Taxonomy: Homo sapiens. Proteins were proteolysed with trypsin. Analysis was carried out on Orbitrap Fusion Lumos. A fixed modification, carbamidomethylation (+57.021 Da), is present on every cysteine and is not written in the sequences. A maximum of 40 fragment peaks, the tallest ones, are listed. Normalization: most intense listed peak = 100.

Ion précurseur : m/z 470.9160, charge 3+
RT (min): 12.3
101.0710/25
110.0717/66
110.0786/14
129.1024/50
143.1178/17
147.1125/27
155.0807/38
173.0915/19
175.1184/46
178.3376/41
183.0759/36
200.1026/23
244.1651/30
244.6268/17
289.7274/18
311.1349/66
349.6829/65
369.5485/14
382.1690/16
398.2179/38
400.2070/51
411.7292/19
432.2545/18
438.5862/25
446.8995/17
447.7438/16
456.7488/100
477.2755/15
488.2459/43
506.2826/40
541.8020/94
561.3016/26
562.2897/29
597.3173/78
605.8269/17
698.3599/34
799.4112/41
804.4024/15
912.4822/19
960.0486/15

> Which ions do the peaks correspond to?
456.7488 -> y7²⁺; 541.8020 -> y9²⁺; 597.3173 -> y10-NH3²⁺; 110.0717 -> Imm-H; 311.1349 -> b3-H2O; 349.6829 -> y5²⁺; 400.2070 -> y6²⁺; 175.1184 -> y1; 799.4112 -> y6; 506.2826 -> y8²⁺; 183.0759 -> b2-H2O; 698.3599 -> y5; 561.3016 -> y4; 101.0710 -> Imm-Q; 200.1026 -> AQ internal; 912.4822 -> y7; 173.0915 -> a2; 432.2545 -> y3; 605.8269 -> y10²⁺; 447.7438 -> y7-H2O²⁺; 382.1690 -> b4-H2O

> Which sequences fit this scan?
EAQAVLTHEKER (99%)

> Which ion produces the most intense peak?
You are looking at y7²⁺ at m/z 456.7488, which corresponds to the last 7 residues (LTHEKER), charge 2+.